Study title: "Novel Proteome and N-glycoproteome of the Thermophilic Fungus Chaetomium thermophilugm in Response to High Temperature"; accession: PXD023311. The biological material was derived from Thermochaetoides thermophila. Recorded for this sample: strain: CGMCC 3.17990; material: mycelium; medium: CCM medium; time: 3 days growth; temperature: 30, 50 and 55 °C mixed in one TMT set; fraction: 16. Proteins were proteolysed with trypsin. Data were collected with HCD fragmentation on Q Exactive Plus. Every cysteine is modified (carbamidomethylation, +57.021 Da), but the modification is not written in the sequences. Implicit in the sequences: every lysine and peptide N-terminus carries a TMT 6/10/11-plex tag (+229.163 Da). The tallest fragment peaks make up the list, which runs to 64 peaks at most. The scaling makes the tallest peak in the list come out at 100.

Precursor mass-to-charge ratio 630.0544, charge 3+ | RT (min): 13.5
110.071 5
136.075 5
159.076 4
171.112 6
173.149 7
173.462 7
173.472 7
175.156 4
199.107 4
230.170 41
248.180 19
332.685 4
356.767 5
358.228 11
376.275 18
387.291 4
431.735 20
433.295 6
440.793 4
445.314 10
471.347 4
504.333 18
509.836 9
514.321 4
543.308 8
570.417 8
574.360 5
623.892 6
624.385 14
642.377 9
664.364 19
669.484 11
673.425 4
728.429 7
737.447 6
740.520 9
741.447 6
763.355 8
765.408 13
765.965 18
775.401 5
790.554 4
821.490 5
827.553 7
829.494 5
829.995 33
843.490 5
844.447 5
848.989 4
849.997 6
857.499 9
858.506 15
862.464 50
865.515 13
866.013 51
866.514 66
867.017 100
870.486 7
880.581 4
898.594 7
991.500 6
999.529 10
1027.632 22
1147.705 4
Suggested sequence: no peptide assigned